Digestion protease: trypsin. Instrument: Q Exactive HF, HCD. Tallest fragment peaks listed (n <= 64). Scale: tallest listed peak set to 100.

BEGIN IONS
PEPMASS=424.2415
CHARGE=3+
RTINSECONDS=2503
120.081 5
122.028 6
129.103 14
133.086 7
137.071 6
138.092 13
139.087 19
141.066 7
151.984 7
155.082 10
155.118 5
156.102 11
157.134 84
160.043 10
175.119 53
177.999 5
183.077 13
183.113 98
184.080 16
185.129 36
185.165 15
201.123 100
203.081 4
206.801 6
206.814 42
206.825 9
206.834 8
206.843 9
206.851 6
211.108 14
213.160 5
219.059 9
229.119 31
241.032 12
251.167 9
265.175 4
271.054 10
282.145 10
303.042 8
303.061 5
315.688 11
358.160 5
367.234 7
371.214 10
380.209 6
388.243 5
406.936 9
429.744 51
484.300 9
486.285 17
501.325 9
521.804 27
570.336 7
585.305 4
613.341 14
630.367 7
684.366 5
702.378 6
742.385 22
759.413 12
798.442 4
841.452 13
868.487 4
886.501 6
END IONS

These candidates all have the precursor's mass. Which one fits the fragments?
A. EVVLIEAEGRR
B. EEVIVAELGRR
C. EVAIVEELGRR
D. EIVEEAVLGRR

(C)
How many b and y ions match? 4 for A, 7 for B, 12 for C and 4 for D.

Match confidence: 99%
Fragment ions: internal-AI-CO = 157.13; y1 = 175.12; internal-AI = 185.13; internal-IV-CO = 185.17; a2 = 201.12; b2-H2O = 211.11; internal-IV = 213.16; b2 = 229.12; y4 2+ = 251.17; b3-H2O = 282.15; y5 2+ = 315.69; internal-VEE = 358.16; y3-NH3 = 371.21; y6 2+ = 380.21; y3 = 388.24; y7 2+ = 429.74; y4-NH3 = 484.30; y8 2+ = 486.29; y4 = 501.33; y9 2+ = 521.80; y5-NH3 = 613.34; y5 = 630.37; y6-NH3 = 742.39; y6 = 759.41; y7-NH3 = 841.45